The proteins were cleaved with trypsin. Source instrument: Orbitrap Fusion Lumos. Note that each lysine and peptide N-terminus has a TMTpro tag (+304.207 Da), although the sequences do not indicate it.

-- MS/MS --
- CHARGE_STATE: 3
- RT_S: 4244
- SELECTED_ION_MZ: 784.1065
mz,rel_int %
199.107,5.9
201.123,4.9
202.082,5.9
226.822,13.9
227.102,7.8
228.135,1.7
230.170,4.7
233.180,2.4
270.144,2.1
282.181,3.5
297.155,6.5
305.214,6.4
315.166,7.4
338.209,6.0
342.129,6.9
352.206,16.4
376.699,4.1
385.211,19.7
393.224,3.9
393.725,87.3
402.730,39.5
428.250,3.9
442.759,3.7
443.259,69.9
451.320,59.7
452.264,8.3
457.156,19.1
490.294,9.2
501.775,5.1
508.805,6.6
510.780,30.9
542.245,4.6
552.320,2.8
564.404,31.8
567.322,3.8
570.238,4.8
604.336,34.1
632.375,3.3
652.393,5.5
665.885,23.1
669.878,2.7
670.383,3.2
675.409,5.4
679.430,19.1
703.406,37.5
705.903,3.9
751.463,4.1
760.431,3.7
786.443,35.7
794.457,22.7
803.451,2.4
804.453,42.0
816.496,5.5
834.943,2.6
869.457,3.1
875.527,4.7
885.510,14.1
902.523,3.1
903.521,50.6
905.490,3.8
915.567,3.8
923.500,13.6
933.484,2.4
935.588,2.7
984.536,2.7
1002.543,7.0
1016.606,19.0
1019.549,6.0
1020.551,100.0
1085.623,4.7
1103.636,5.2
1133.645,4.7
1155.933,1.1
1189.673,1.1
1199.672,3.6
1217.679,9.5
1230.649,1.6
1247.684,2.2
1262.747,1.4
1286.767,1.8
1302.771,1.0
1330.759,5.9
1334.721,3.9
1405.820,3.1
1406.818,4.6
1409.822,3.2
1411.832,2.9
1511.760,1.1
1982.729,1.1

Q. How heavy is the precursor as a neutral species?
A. 2349.298 Da, found by subtracting 1.00728 from the m/z and multiplying the difference by 3.

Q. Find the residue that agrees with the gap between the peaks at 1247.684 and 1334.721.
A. Gap of 87.037 observed, consistent with residue mass 87.032 for serine (S).

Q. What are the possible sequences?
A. GQNVTVISNLPEDDIK
Confidence: firm

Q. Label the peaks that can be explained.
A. internal PE-CO 199.107 | internal VT 201.123 | internal SN 202.082 | internal PE 227.102 | internal NL 228.135 | internal NVT-H2O 297.155 | cleaved tag 305.214 | internal NVT 315.166 | internal PED 342.129 | internal ISNL 428.250 | y1 451.320 | internal PEDD 457.156 | b2 490.294 | y6-H2O++ 501.775 | y6++ 510.780 | y2 564.404 | y7++ 567.322 | internal PEDDI 570.238 | b3 604.336 | a4 675.409 | y3 679.430 | b4 703.406 | b5-H2O 786.443 | y4 794.457 | b5 804.453 | a6 875.527 | b6-H2O 885.510 | b6 903.521 | y5-H2O 905.490 | y5 923.500 | y6-H2O 1002.543 | b7 1016.606 | y6 1020.551 | b8-H2O 1085.623 | b8 1103.636 | y7 1133.645 | b9-H2O 1199.672 | b9 1217.679 | y8-NH3 1230.649 | y8 1247.684 | a10 1302.771 | b10 1330.759 | y9 1334.721